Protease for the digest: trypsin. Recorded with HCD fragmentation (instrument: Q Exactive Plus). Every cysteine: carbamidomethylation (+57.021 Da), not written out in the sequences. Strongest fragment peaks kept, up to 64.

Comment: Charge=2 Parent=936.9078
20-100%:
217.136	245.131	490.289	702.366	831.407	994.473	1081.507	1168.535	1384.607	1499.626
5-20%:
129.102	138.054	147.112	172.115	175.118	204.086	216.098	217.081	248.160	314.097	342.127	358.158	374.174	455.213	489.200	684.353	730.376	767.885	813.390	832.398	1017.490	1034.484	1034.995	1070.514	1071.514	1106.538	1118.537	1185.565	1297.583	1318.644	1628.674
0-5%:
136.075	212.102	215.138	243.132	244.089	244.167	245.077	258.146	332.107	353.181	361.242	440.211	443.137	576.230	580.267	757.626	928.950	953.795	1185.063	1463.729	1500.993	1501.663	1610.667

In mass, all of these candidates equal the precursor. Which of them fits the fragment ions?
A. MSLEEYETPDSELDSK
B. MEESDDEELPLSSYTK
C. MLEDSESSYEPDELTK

C: MLEDSESSYEPDELTK.

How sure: almost certain, 99%
What each peak is: y1-18 (129.102) | Y immonium (136.075) | y1 (147.112) | int LT (215.138) | int SE (217.081) | a2 (217.136) | int LE (243.132) | int ED (245.077) | b2 (245.131) | y2 (248.160) | int EDS-18 (314.097) | int EDS (332.107) | int EPD (342.127) | int LED (358.158) | y3 (361.242) | b3 (374.174) | int PDEL (455.213) | b4 (489.200) | y4 (490.289) | b5 (576.230) | y6-18 (684.353) | y6 (702.366) | y7-18 (813.390) | y7 (831.407) | y8 (994.473) | y9 (1081.507) | y10 (1168.535) | y11 (1297.583) | y12 (1384.607) | y13 (1499.626) | y14-18 (1610.667) | y14 (1628.674)